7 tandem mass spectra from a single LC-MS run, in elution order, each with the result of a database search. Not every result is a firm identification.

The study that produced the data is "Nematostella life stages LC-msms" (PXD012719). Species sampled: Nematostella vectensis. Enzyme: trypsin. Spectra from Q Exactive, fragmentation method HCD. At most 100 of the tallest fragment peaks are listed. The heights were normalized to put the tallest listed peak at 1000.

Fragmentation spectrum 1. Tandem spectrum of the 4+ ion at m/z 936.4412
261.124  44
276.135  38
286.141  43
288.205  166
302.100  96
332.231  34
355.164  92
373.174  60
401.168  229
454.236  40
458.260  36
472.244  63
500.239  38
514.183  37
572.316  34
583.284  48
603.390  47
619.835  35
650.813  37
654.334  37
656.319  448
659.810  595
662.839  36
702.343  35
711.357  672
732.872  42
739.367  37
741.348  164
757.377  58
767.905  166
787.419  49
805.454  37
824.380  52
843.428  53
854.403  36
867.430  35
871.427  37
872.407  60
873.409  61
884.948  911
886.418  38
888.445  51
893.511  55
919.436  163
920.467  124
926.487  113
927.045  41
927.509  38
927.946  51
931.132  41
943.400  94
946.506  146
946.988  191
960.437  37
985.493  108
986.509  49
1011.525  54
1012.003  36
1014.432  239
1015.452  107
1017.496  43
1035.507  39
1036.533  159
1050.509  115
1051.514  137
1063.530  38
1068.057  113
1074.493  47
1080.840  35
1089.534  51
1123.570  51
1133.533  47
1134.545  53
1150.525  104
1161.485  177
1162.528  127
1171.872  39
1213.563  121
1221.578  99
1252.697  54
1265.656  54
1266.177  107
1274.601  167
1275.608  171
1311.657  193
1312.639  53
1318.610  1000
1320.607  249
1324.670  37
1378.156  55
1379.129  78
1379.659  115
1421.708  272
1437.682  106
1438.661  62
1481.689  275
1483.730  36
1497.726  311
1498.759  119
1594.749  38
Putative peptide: VEGDVGDSIIPNNKEAC(+57.02)EAFLYPADDDSDSAIKGK selected as M+3 (very likely, 85%); alternatively anything else (long shot, 15%)
Peak identities: 332.231 -> y3 | 603.390 -> y6 | 805.454 -> y8 | 920.467 -> y9 | 1035.507 -> y10 | 1150.525 -> y11 | 1221.578 -> y12 | 1318.610 -> y13 | 659.810 -> y13²⁺ | 1481.689 -> y14 | 741.348 -> y14²⁺ | 1594.749 -> y15 | 871.427 -> y16²⁺ | 1378.156 -> y25²⁺ | 1080.840 -> y30³⁺ | 286.141 -> b3 | 401.168 -> b4 | 500.239 -> b5 | 872.407 -> b9 | 985.493 -> b10 | 787.419 -> y8-H2O | 1017.496 -> y10-H2O | 650.813 -> y13-H2O²⁺ | 1320.607 -> y24-H2O²⁺ | 854.403 -> b9-H2O | 1421.708 -> b14-NH3 | 711.357 -> b14-NH3²⁺ | 373.174 -> a4 | 472.244 -> a5 | 302.100 -> EGD internal | 514.183 -> PADDD internal | 583.284 -> PNNKE internal | 873.409 -> b9 M+1

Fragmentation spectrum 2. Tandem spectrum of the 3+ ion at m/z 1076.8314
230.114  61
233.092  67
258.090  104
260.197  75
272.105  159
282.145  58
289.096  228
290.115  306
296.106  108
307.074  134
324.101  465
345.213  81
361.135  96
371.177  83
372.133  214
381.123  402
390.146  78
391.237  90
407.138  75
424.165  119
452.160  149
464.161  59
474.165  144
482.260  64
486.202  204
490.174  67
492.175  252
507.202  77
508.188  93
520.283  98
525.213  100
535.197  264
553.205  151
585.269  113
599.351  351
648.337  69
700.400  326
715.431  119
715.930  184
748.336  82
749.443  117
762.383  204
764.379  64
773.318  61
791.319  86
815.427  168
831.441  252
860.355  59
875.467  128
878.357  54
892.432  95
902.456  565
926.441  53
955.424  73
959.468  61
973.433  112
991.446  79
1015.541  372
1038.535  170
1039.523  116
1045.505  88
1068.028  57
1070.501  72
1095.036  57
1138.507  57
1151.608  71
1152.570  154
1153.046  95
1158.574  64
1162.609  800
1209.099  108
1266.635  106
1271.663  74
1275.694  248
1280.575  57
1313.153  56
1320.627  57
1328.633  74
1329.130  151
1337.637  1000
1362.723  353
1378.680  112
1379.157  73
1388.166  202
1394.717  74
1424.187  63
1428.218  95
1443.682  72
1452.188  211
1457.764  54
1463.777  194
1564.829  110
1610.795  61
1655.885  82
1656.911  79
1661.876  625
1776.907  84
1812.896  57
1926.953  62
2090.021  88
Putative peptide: YC(+57.02)GATPC(+57.02)LDVYNTTTDKDIYINQEMIK selected as M+2 (near certain, 99%)
Peak identities: 260.197 -> y2 | 391.237 -> y3 | 520.283 -> y4 | 648.337 -> y5 | 762.383 -> y6 | 875.467 -> y7 | 1038.535 -> y8 | 1151.608 -> y9 | 1266.635 -> y10 | 1394.717 -> y11 | 1610.795 -> y13 | 1812.896 -> y15 | 1926.953 -> y16 | 2090.021 -> y17 | 1045.505 -> y17²⁺ | 1095.036 -> y18²⁺ | 1152.570 -> y19²⁺ | 1209.099 -> y20²⁺ | 1337.637 -> y22²⁺ | 1388.166 -> y23²⁺ | 1452.188 -> y25²⁺ | 324.101 -> b2 | 381.123 -> b3 | 452.160 -> b4 | 553.205 -> b5 | 1328.633 -> y22-H2O²⁺ | 1329.130 -> y22-NH3²⁺ | 1379.157 -> y23-H2O²⁺ | 1443.682 -> y25-NH3²⁺ | 535.197 -> b5-H2O | 296.106 -> a2 | 424.165 -> a4 | 525.213 -> a5 | 1070.501 -> parent-NH3³⁺ | 230.114 -> GAT internal | 289.096 -> C(+57.02)GA internal | 371.177 -> PC(+57.02)L internal | 390.146 -> C(+57.02)GAT internal | 486.202 -> PC(+57.02)LD internal | 585.269 -> PC(+57.02)LDV internal | 748.336 -> PC(+57.02)LDVY internal

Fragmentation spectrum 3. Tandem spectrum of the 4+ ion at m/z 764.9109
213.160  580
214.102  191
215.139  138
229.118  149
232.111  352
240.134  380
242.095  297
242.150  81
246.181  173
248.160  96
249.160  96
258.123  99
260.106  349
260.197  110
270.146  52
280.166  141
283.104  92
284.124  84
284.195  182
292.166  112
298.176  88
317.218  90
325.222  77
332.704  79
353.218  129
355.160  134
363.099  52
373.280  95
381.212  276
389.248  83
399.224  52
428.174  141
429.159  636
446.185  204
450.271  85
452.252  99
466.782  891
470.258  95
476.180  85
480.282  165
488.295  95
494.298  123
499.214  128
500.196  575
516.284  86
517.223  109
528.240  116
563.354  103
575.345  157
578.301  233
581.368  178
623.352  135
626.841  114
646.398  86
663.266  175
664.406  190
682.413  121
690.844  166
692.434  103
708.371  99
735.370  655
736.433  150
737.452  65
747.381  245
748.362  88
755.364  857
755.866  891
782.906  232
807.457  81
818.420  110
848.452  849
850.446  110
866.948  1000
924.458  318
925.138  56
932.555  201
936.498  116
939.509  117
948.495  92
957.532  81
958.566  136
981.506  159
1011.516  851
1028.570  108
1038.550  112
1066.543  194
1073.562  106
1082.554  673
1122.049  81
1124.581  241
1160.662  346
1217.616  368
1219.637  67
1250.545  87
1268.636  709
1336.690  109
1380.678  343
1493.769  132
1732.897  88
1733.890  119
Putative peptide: IVAPTVTLQGNLDPAALYGSHEDIVYAVK selected as M+2 (near certain, 98%)
Peak identities: 246.181 -> y2 | 317.218 -> y3 | 480.282 -> y4 | 692.434 -> y6 | 807.457 -> y7 | 936.498 -> y8 | 1073.562 -> y9 | 1217.616 -> y11 | 1380.678 -> y12 | 690.844 -> y12²⁺ | 1493.769 -> y13 | 747.381 -> y13²⁺ | 782.906 -> y14²⁺ | 818.420 -> y15²⁺ | 1732.897 -> y16 | 866.948 -> y16²⁺ | 578.301 -> y16³⁺ | 924.458 -> y17²⁺ | 1066.543 -> y20²⁺ | 213.160 -> b2 | 284.195 -> b3 | 581.368 -> b6 | 682.413 -> b7 | 1124.581 -> b22²⁺ | 1122.049 -> y21-NH3²⁺ | 563.354 -> b6-H2O | 664.406 -> b7-H2O | 240.134 -> PAA internal | 270.146 -> APT internal | 280.166 -> PTV-H2O internal | 284.124 -> DPA internal | 298.176 -> PTV internal | 353.218 -> PAAL internal | 355.160 -> DPAA internal | 399.224 -> PTVT internal | 516.284 -> PAALY internal | 1733.890 -> y16 M+1

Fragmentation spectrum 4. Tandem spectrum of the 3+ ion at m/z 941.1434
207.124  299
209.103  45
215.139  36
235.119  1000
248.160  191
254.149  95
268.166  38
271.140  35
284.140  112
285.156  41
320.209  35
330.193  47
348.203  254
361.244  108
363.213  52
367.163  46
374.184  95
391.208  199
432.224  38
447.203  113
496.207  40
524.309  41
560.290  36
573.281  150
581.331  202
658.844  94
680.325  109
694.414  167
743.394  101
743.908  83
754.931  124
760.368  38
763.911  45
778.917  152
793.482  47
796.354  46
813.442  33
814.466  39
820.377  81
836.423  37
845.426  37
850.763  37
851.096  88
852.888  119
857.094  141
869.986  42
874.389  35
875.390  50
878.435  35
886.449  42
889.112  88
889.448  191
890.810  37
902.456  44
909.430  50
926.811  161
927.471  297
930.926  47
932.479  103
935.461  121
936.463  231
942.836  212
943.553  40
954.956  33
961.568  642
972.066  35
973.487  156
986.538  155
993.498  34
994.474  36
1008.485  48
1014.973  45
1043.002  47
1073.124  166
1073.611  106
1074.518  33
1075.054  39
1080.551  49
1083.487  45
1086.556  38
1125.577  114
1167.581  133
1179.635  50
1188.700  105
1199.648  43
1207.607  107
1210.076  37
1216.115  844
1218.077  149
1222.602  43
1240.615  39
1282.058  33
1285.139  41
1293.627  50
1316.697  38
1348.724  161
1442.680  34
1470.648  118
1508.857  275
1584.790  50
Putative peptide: (+43.01)-LPHPWYIAEDAHC(+57.02)NLPAVLGYLTK (likely, 80%); alternatively anything else (long shot, 20%)
Peak identities: 248.160 -> y2 | 361.244 -> y3 | 524.309 -> y4 | 581.331 -> y5 | 694.414 -> y6 | 793.482 -> y7 | 961.568 -> y9 | 1188.700 -> y11 | 1348.724 -> y12 | 743.394 -> y13²⁺ | 778.917 -> y14²⁺ | 836.423 -> y15²⁺ | 936.463 -> y17²⁺ | 1167.581 -> y20²⁺ | 1216.115 -> y21²⁺ | 889.112 -> y23³⁺ | 254.149 -> b2 | 391.208 -> b3 | 874.389 -> b14²⁺ | 930.926 -> b15²⁺ | 1014.973 -> b17²⁺ | 943.553 -> y9-H2O | 927.471 -> y17-H2O²⁺ | 1207.607 -> y21-NH3²⁺ | 932.479 -> b7-H2O | 363.213 -> a3 | 935.461 -> parent-NH3³⁺ | 268.166 -> PAV internal | 447.203 -> PWY internal | 560.290 -> PWYI internal | 760.368 -> PWYIAE internal | 889.448 -> y23³⁺ M+1

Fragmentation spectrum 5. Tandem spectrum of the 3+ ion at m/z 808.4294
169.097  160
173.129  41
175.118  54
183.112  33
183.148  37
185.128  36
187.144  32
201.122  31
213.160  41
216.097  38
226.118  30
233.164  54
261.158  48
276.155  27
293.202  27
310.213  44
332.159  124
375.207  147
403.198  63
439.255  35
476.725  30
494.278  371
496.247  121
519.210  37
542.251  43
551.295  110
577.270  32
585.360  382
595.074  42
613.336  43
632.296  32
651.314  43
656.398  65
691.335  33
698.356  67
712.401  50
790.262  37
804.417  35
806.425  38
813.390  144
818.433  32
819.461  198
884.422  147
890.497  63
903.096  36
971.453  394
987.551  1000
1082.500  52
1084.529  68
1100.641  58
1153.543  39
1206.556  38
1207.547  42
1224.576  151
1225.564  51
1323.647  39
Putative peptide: LFNFLESC(+57.02)AAAVIPAYAPIVEK (likely, 75%); alternatively anything else (long shot, 25%)
Peak identities: 276.155 -> y2 | 585.360 -> y5 | 656.398 -> y6 | 819.461 -> y7 | 890.497 -> y8 | 987.551 -> y9 | 494.278 -> y9²⁺ | 1100.641 -> y10 | 261.158 -> b2 | 375.207 -> b3 | 1082.500 -> b9 | 1153.543 -> b10 | 1224.576 -> b11 | 1323.647 -> b12 | 1206.556 -> b11-H2O | 1207.547 -> b11-NH3 | 233.164 -> a2 | 169.097 -> PA internal | 213.160 -> VI internal | 310.213 -> VIP internal | 332.159 -> PAY internal | 403.198 -> PAYA internal | 439.255 -> PIVE internal | 613.336 -> PAYAPI internal

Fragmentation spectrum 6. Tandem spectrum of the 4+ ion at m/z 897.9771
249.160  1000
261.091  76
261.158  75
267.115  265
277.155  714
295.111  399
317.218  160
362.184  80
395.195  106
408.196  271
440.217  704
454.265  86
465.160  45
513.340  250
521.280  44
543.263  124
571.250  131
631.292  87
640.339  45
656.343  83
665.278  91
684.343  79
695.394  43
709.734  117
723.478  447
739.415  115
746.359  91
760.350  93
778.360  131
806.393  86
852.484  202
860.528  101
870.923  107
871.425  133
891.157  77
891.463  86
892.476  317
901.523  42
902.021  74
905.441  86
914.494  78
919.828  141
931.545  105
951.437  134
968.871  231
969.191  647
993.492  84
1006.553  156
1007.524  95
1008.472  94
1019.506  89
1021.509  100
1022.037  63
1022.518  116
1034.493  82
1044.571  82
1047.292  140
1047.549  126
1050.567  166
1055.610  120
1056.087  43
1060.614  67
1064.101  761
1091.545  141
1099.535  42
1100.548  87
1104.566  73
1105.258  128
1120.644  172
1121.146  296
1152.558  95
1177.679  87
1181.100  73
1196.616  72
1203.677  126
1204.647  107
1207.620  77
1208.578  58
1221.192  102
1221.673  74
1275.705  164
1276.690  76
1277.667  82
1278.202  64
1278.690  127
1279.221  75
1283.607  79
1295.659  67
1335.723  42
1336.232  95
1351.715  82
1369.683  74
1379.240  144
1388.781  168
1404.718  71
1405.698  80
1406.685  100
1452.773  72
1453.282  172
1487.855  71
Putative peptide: YLYMIFSDDSLLPLDKWVINTEAHPLPVIGK selected as M+1 (near certain, 99%)
Peak identities: 317.218 -> y3 | 513.340 -> y5 | 723.478 -> y7 | 860.528 -> y8 | 1060.614 -> y10 | 1275.705 -> y12 | 1388.781 -> y13 | 1487.855 -> y14 | 901.523 -> y16²⁺ | 1064.101 -> y19²⁺ | 709.734 -> y19³⁺ | 1120.644 -> y20²⁺ | 1278.202 -> y23²⁺ | 852.484 -> y23³⁺ | 1335.723 -> y24²⁺ | 1379.240 -> y25²⁺ | 919.828 -> y25³⁺ | 1452.773 -> y26²⁺ | 968.871 -> y26³⁺ | 1006.553 -> y27³⁺ | 1104.566 -> y29³⁺ | 277.155 -> b2 | 440.217 -> b3 | 571.250 -> b4 | 684.343 -> b5 | 1100.548 -> b18²⁺ | 1091.545 -> b18-H2O²⁺ | 249.160 -> a2 | 543.263 -> a4 | 656.343 -> a5 | 261.158 -> IF internal | 267.115 -> YM-CO internal | 295.111 -> YM internal | 408.196 -> LYM internal | 454.265 -> PLDK internal | 465.160 -> FSDD internal | 521.280 -> LYMI internal | 739.415 -> PLDKWV internal | 902.021 -> y16²⁺ M+1 | 1121.146 -> y20²⁺ M+1 | 1336.232 -> y24²⁺ M+1 | 1453.282 -> y26²⁺ M+1

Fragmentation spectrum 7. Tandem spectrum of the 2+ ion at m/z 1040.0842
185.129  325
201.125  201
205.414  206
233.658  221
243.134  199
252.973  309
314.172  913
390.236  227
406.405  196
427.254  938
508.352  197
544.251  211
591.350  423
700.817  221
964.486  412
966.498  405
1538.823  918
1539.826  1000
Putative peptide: LAELLPAEAFTALFPLFSK selected as M+1 (very likely, 90%)
Peak identities: 591.350 -> y5 | 1538.823 -> y14 | 185.129 -> b2 | 314.172 -> b3 | 427.254 -> b4 | 243.134 -> EL internal | 1539.826 -> y14 M+1